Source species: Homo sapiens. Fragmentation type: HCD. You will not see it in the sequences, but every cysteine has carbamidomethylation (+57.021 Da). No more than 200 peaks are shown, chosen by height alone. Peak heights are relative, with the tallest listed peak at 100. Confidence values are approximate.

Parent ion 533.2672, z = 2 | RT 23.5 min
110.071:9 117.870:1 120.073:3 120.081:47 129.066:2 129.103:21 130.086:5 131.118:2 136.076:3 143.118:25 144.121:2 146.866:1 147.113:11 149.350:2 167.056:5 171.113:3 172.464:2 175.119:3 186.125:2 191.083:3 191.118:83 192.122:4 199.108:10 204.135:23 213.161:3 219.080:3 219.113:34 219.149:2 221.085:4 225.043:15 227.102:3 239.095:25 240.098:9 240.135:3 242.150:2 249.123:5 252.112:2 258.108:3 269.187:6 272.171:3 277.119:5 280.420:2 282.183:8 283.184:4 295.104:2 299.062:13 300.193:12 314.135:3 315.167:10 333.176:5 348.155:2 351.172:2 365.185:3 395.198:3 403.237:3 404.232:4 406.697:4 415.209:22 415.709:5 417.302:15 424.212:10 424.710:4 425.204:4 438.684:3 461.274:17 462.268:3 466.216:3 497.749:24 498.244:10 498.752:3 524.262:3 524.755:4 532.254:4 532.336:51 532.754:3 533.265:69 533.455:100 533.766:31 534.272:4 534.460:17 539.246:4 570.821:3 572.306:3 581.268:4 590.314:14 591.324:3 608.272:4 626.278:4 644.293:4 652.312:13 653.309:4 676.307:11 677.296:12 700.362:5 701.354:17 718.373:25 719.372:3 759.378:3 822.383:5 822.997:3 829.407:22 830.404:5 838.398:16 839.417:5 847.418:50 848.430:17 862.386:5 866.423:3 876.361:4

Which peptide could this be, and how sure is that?
1. AFEQEKEGK | 99%

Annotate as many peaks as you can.
120.081,imm. F
129.103,y1-H2O+
130.086,y1-NH3+
147.113,y1+
186.125,y2-H2O+
191.118,a2+
192.122,a2+ 13C
204.135,y2+
219.113,b2+
240.098,int. EQ-H2O
249.123,int. FE-CO
258.108,int. EQ
277.119,int. FE
315.167,y3-H2O+
333.176,y3+
348.155,b3+
351.172,y6-NH3++
415.209,y7-H2O++
415.709,y7-H2O++ 13C
424.212,y7++
424.710,y7++ 13C
461.274,y4+
497.749,y8++
524.262,parent-H2O++
524.755,parent-NH3++
533.265,parent++
533.766,parent++ 13C
534.272,parent++ 13C2
572.306,y5-H2O+
590.314,y5+
700.362,y6-H2O+
701.354,y6-NH3+
718.373,y6+
719.372,y6+ 13C
829.407,y7-H2O+
830.404,y7-H2O+ 13C
847.418,y7+
862.386,b7+

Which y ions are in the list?
y1, y2, y3, y4, y5, y6, y7 and y8.

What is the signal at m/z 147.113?
m/z 147.113 represents y1+, namely the last residue (K), charge 1+.

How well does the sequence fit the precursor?
Expected m/z 533.2642; deviation +5.6 ppm.